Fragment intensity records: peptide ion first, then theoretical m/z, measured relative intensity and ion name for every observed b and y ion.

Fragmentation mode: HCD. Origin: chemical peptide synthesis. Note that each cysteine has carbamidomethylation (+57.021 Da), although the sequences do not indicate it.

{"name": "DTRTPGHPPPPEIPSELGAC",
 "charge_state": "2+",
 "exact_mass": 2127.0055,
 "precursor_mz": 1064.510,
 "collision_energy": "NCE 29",
 "MZ": [179.0485, 250.0856, 307.1071, 373.1830, 420.1911, 474.2307, 628.3049, 641.8124, 698.3544, 733.3185, 746.8808, 765.3638, 790.3968, 846.4026, 854.9181, 862.4166, 911.4601, 939.9709, 959.4694, 975.4894, 1006.9966, 1056.5221, 1072.4979, 1169.5507, 1266.6035, 1282.6174, 1363.6562, 1395.7015, 1708.8290],
 "RelativeIntensity": [7, 3, 2, 2, 4, 4, 3, 4, 9, 27, 2, 100, 2, 6, 13, 13, 10, 11, 6, 15, 13, 6, 3, 17, 14, 9, 51, 18, 2],
 "assignment": ["y(1)", "y(2)", "y(3)", "b(3)", "y(4)", "b(4)", "b(6)", "b(12)++", "b(13)++", "y(7)", "b(14)++", "b(7)", "b(15)++", "y(8)", "b(16)++", "b(8)", "b(17)++", "b(18)++", "b(9)", "b(19)++", "y(19)++", "b(10)", "y(10)", "y(11)", "y(12)", "b(12)", "y(13)", "b(13)", "b(16)"]}

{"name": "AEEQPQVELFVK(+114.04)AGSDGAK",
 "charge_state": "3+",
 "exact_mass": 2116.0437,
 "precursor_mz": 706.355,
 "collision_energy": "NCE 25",
 "MZ": [147.1128, 201.0870, 275.1714, 330.1296, 424.2170, 458.1881, 473.7513, 477.2303, 534.2518, 547.2855, 603.8275, 605.2889, 668.3488, 683.2995, 717.8830, 781.9123, 782.3679, 830.4387, 847.4268, 894.4680, 911.4105, 946.4952, 958.9893, 1024.4945, 1093.5636, 1171.5630, 1206.6477, 1270.6313, 1335.6903, 1434.7587],
 "RelativeIntensity": [2, 21, 3, 8, 5, 9, 5, 2, 10, 6, 2, 13, 5, 1, 3, 2, 2, 100, 13, 5, 2, 8, 10, 4, 8, 2, 4, 1, 4, 3],
 "assignment": ["y(1)", "b(2)", "y(3)", "b(3)", "y(8)++", "b(4)", "y(9)++", "y(5)", "y(6)", "y(10)++", "y(11)++", "y(7)", "y(12)++", "b(6)", "y(13)++", "y(14)++", "b(7)", "y(15)++", "y(8)", "y(16)++", "b(8)", "y(9)", "y(17)++", "b(9)", "y(10)", "b(10)", "y(11)", "b(11)", "y(12)", "y(13)"]}

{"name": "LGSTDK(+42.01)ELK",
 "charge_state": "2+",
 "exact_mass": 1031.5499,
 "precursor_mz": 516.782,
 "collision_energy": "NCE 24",
 "MZ": [147.1128, 171.1128, 258.1448, 260.1969, 359.1925, 388.2134, 389.2395, 431.7295, 460.2402, 474.2195, 559.3450, 674.3719, 773.3676, 775.4196, 862.4517, 886.4517, 919.4731],
 "RelativeIntensity": [13, 40, 10, 12, 1, 3, 4, 25, 6, 5, 12, 24, 5, 28, 64, 5, 100],
 "assignment": ["y(1)", "b(2)", "b(3)", "y(2)", "b(4)", "y(6)++", "y(3)", "y(7)++", "y(8)++", "b(5)", "y(4)", "y(5)", "b(7)", "y(6)", "y(7)", "b(8)", "y(8)"]}